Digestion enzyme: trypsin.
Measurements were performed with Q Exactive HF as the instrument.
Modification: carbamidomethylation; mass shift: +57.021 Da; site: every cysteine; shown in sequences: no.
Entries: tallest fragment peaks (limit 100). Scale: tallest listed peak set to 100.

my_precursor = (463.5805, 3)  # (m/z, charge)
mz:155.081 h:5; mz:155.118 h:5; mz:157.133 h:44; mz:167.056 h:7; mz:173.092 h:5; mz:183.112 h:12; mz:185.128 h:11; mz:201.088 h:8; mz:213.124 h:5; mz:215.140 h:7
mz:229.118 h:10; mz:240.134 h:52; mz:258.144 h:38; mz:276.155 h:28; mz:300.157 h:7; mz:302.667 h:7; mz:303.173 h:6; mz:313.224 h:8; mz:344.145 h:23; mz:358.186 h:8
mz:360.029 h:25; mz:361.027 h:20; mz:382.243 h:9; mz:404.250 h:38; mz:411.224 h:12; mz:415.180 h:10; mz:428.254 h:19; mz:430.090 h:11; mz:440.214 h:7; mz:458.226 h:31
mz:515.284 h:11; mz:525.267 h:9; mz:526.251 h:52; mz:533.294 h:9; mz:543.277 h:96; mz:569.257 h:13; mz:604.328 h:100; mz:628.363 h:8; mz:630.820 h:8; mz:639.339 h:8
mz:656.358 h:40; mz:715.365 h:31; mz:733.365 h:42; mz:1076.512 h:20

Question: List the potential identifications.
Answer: KAVEN(+0.98)LEAEKEK
Estimated confidence: 98%
Other contenders: -

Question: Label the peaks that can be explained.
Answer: y2 at 276.155, y3 at 404.250, y4 at 533.294, y5 at 604.328, y5++ at 302.667, y6 at 733.365, y11++ at 630.820, b4 at 428.254, b5 at 543.277, b6 at 656.358, y2-H2O at 258.144, y4-H2O at 515.284, y6-H2O at 715.365, y6-H2O++ at 358.186, b2-NH3 at 183.112, b4-NH3 at 411.224, b5-H2O at 525.267, b5-NH3 at 526.251, b6-NH3 at 639.339, a6 at 628.363, internal-EA-CO at 173.092, internal-EA at 201.088, internal-VE at 229.118, internal-AVE at 300.157, internal-VEN(+0.98) at 344.145, internal-AVEN(+0.98) at 415.180, internal-EAEK at 458.226

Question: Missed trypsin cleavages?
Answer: Uncut after K1 and K10; total 2.

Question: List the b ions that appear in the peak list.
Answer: b4, b5 and b6.